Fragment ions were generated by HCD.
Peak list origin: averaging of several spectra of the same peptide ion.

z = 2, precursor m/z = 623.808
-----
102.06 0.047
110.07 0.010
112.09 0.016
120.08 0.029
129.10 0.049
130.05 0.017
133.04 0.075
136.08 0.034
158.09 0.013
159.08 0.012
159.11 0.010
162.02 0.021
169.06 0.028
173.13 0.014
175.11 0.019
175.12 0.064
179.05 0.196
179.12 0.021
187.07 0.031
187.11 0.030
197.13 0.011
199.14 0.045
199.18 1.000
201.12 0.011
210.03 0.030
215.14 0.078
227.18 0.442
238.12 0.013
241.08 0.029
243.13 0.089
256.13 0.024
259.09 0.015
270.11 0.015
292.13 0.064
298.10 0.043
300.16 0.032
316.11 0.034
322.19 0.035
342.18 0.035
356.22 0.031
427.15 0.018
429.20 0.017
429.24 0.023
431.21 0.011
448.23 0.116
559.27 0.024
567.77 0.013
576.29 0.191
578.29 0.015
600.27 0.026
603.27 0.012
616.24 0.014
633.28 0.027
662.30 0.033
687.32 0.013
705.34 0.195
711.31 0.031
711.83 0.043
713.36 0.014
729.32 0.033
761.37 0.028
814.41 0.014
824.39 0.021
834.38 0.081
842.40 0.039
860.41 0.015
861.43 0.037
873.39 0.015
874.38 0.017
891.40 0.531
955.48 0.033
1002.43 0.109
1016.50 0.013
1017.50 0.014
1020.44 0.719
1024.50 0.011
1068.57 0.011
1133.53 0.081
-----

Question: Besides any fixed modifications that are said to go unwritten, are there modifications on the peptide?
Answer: The answer is yes: carbamidomethylation on C10.

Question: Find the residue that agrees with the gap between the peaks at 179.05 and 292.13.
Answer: The gap equals 113.08 and corresponds to leucine or isoleucine (L/I), which has a residue mass of 113.08.

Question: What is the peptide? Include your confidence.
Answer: LLEGEEQRLC(+57.02) (prob. 99%)

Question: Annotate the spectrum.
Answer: [(102.06, "immonium E"), (112.09, "immonium R-NH3"), (133.04, "immonium C(cam)"), (159.08, "internal-EG-CO"), (169.06, "internal-EG-H2O"), (179.05, "y1"), (187.07, "internal-EG"), (199.18, "a2"), (215.14, "internal-LE-CO"), (227.18, "b2"), (241.08, "internal-EE-H2O"), (243.13, "internal-LE"), (259.09, "internal-EE"), (292.13, "y2"), (298.10, "internal-EGE-H2O"), (300.16, "internal-LEG"), (316.11, "internal-EGE"), (356.22, "b3"), (429.20, "internal-LEGE"), (431.21, "y3-NH3"), (448.23, "y3"), (559.27, "y4-NH3"), (576.29, "y4"), (687.32, "y5-H2O"), (705.34, "y5"), (834.38, "y6"), (873.39, "y7-H2O"), (874.38, "y7-H2O iso1"), (891.40, "y7"), (955.48, "b8"), (1002.43, "y8-H2O"), (1020.44, "y8"), (1068.57, "b9"), (1133.53, "y9")]

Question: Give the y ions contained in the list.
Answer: y1, y2, y3, y4, y5, y6, y7, y8 and y9.

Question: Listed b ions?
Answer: b2, b3, b8 and b9.

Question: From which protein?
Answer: Keratin, type II cuticular Hb3 (KRT83, P78385), residues 414 to 423 (other genes whose proteins hold it: 2).

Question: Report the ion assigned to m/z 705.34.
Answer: The peak at m/z 705.34 is assigned to y5, which represents the last 5 residues (EQRLC), charge 1+.